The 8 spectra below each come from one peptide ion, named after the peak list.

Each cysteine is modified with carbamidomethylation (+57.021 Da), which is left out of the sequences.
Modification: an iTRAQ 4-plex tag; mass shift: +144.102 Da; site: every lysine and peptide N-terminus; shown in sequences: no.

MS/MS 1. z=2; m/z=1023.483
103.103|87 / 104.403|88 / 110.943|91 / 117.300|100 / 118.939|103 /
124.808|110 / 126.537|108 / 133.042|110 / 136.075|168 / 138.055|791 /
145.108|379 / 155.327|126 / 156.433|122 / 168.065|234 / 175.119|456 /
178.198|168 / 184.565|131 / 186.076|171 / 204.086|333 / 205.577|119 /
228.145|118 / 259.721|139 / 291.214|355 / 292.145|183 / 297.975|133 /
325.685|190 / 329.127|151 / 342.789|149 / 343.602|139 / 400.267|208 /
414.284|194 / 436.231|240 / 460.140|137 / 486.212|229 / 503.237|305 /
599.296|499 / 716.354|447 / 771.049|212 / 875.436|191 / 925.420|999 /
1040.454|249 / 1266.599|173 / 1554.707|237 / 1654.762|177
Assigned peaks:
175.119,y_1 +R
503.237,y_4 +PAC
925.420,y_8
1040.454,y_9 +D
1554.707,y_13
292.145,b_1 +M(+15.99)
486.212,y_4-NH3
716.354,b_5-CH4SO
329.127,internal PAC
133.042,immonium C(cam)
136.075,immonium Y
145.108,intact tag
Peptide call: M(+15.99)TVCQLIDGTTYPACR (confidence 0.90)

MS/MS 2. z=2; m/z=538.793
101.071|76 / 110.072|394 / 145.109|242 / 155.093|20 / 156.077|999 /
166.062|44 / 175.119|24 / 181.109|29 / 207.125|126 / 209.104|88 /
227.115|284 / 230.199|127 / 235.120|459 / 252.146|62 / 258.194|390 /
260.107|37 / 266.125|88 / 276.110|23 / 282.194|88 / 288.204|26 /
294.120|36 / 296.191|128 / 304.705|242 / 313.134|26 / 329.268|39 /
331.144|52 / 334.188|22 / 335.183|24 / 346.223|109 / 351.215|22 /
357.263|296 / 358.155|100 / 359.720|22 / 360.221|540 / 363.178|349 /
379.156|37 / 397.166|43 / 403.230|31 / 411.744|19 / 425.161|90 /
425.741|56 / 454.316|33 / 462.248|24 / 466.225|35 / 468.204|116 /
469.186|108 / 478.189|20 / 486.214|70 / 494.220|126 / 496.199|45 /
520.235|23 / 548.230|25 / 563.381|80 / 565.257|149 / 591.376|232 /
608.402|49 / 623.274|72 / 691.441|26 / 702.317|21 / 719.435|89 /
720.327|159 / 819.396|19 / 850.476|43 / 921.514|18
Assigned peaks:
156.077,y_1 +H
227.115,y_2 +A
358.155,y_3 +M
486.214,y_4 +Q
623.274,y_5 +H
720.327,y_6 +P
819.396,y_7 +V
258.194,b_1 +L
357.263,b_2 +V
454.316,b_3 +P
591.376,b_4 +H
296.191,b_4 2+
719.435,b_5 +Q
360.221,b_5 2+
850.476,b_6 +M
425.741,b_6 2+
921.514,b_7 +A
209.104,y_2-H2O
468.204,y_4-H2O
469.186,y_4-NH3
351.215,b_5-H2O 2+
230.199,a_1
329.268,a_2
563.381,a_4
691.441,a_5
207.125,internal PH-CO
235.120,internal PH
260.107,internal QM
266.125,internal HQ
331.144,internal QMA
334.188,internal VPH
363.178,internal PHQ
397.166,internal HQM
462.248,internal VPHQ
494.220,internal PHQM
565.257,internal PHQMA
101.071,immonium Q
110.072,immonium H
145.109,intact tag
Peptide call: LVPHQMAH (confidence 0.99)

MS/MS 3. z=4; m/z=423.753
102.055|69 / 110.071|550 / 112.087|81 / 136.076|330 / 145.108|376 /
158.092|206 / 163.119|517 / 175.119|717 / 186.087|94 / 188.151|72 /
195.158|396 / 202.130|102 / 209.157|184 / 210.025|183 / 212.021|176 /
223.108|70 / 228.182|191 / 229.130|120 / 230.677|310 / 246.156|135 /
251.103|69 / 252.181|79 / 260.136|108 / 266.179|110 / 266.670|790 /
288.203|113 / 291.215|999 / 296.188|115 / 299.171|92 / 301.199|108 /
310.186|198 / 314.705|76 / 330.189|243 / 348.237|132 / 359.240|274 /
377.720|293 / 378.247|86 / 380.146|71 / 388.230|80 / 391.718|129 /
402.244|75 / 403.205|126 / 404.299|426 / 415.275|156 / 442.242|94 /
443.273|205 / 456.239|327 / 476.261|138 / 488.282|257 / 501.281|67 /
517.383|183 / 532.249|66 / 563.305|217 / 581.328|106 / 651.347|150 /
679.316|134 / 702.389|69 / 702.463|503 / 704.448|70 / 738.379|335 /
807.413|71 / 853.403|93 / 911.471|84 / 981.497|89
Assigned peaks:
175.119,y_1 +R
403.205,y_4 +GGN
532.249,y_5 +E
679.316,y_6 +F
476.261,y_7 2+ +K
581.328,y_9 2+ +PI
209.157,b_1 2+ +K
266.179,b_2 2+ +N
314.705,b_3 2+ +P
158.092,y_1-NH3
102.055,immonium E
112.087,immonium R-NH3
145.108,intact tag
Peptide call: KNPIKFEGGNR (confidence 0.90)

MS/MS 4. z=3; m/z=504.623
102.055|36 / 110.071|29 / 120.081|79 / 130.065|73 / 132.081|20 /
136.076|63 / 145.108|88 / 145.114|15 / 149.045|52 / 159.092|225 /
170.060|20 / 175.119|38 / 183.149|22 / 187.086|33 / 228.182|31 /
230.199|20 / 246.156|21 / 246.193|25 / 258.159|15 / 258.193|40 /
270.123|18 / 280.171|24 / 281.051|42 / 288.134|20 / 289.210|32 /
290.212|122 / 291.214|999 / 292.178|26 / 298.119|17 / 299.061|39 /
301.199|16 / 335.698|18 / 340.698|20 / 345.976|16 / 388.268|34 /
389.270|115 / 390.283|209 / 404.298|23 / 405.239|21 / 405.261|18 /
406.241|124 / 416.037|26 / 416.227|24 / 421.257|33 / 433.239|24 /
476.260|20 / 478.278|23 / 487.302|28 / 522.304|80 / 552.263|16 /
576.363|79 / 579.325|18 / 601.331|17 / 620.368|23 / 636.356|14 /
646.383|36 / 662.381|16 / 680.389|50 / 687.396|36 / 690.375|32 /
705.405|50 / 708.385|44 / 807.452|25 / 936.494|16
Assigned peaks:
291.214,y_1 +K
390.283,y_2 +V
576.363,y_3 +W
705.405,y_4 +E
258.193,b_1 +L
421.257,b_2 +Y
522.304,b_3 +T
708.385,b_4 +W
807.452,b_5 +V
936.494,b_6 +E
280.171,y_3-NH3 2+
687.396,y_4-H2O
690.375,b_4-H2O
230.199,a_1
680.389,a_4
270.123,internal TW-H2O
288.134,internal TW
102.055,immonium E
136.076,immonium Y
159.092,immonium W
145.108,intact tag
Peptide call: LYTWVEWVK (confidence 0.99)

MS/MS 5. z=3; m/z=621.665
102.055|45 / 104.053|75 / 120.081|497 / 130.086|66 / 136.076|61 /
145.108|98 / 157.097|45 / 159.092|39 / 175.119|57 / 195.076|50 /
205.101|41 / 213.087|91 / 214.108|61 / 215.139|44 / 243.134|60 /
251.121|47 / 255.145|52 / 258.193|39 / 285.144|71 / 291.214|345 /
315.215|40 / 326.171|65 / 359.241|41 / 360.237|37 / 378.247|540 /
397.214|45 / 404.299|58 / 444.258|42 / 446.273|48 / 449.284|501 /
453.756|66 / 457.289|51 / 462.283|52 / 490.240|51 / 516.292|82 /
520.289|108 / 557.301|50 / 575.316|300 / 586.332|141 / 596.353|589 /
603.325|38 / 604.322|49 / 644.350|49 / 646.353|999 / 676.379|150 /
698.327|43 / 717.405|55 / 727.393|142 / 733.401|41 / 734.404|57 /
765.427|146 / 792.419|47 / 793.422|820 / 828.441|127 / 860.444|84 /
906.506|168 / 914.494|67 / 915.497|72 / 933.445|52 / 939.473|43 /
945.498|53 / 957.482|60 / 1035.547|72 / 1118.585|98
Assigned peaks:
291.214,y_1 +K
378.247,y_2 +S
449.284,y_3 +A
596.353,y_4 +F
727.393,y_5 +M
828.441,y_6 +T
957.482,y_7 +E
258.193,b_1 +L
359.241,b_2 +T
446.273,b_3 +S
575.316,b_4 +E
646.353,b_5 +A
793.422,b_6 +F
906.506,b_7 +I
1035.547,b_8 +E
360.237,y_2-H2O
939.473,y_7-H2O
557.301,b_4-H2O
1118.585,b_9-H2O
765.427,a_6
215.139,internal IE-CO
243.134,internal IE
102.055,immonium E
104.053,immonium M
120.081,immonium F
145.108,intact tag
Peptide call: LTSEAFIETMFASK (confidence 0.99)

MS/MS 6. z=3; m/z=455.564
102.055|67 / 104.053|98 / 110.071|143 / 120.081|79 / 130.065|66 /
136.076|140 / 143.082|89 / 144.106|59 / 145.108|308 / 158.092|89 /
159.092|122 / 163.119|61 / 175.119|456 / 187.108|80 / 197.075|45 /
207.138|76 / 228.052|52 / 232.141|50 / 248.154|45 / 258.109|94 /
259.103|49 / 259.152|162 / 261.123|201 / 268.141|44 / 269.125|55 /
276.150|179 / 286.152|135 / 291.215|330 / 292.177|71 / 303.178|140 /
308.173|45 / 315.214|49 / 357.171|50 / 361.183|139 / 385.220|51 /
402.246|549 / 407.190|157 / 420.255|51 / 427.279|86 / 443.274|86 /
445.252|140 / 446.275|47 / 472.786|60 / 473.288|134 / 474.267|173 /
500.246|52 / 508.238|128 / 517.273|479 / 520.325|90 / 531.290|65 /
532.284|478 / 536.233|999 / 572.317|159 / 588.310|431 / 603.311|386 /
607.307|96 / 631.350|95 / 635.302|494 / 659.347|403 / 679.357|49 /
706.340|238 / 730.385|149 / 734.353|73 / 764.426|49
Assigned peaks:
175.119,y_1 +R
303.178,y_2 +Q
402.246,y_3 +V
517.273,y_4 +D
588.310,y_5 +A
659.347,y_6 +A
730.385,y_7 +A
276.150,b_1 +M
407.190,b_2 +M
536.233,b_3 +E
635.302,b_4 +V
706.340,b_5 +A
158.092,y_1-NH3
286.152,y_2-NH3
385.220,y_3-NH3
500.246,y_4-NH3
248.154,a_1
508.238,a_3
607.307,a_4
143.082,internal AA
258.109,internal AAD
102.055,immonium E
104.053,immonium M
145.108,intact tag
Peptide call: MMEVAAADVQR (confidence 0.99)

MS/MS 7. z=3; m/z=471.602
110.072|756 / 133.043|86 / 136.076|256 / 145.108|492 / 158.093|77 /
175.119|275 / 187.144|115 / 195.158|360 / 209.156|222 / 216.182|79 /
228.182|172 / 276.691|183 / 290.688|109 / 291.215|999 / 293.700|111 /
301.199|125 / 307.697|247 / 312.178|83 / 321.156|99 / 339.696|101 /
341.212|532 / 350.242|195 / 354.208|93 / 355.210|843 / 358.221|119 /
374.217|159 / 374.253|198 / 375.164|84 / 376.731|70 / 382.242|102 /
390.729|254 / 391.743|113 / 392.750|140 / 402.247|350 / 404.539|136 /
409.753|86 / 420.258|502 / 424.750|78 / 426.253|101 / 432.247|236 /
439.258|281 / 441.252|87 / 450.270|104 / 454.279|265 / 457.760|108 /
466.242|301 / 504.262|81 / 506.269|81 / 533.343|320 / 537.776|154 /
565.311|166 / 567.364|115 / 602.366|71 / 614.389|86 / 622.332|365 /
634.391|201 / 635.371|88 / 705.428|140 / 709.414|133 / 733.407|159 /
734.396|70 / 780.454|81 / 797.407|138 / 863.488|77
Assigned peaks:
175.119,y_1 +R
466.242,y_4 +GAY
565.311,y_5 +V
622.332,y_6 +G
209.156,b_1 2+ +K
339.696,b_3 2+ +M(+15.99)N
424.750,b_5 2+ +LG
158.093,y_1-NH3
321.156,y_2-NH3
614.389,b_3-CH4SO
450.270,precursor-CH4SO 3+
136.076,immonium Y
145.108,intact tag
Peptide call: KM(+15.99)NLGVGAYR (confidence 0.90)

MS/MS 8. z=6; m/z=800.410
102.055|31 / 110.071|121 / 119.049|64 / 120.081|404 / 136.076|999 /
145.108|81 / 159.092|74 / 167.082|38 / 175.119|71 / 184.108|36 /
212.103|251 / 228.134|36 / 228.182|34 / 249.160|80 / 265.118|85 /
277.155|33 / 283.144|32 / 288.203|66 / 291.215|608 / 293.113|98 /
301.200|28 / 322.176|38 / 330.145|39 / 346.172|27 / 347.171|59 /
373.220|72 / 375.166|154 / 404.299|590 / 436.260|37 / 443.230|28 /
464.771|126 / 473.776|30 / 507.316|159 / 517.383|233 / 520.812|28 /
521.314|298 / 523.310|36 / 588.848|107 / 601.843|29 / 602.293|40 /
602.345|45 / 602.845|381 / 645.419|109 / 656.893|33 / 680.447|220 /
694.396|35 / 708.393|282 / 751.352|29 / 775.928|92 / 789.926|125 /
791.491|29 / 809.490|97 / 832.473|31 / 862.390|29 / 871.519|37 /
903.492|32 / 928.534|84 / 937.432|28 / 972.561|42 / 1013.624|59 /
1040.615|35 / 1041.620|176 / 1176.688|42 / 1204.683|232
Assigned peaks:
291.215,y_1 +K
404.299,y_2 +L
517.383,y_3 +L
680.447,y_4 +Y
809.490,y_5 +E
972.561,y_6 +Y
373.220,b_2 +LD
645.419,b_3 +K
871.519,b_5 +PE
436.260,b_5 2+
928.534,b_6 +G
464.771,b_6 2+
1041.620,b_7 +L
521.314,b_7 2+
1204.683,b_8 +Y
602.845,b_8 2+
708.393,b_10 2+ +PN
789.926,b_11 2+ +Y
903.492,b_13 2+ +LN
1013.624,a_7
1176.688,a_8
184.108,internal PN-CO
212.103,internal PN
228.134,internal LN
249.160,internal LY-CO
265.118,internal YE-CO
277.155,internal LY
293.113,internal YE
375.166,internal YPN
602.293,internal PNYLN
102.055,immonium E
110.071,immonium H
120.081,immonium F
136.076,immonium Y
159.092,immonium W
145.108,intact tag
Peptide call: LDKPEGLYPNYLNPSSGQWGQHHVSVGGLGDSFYEYLLK (confidence 0.90)

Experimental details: The biological material was derived from Mus musculus. Recorded for this sample: material: sperm; itraq mix: Cmtm4 knockout and wild type. Protease for the digest: trypsin. Note that the instrument was Q Exactive.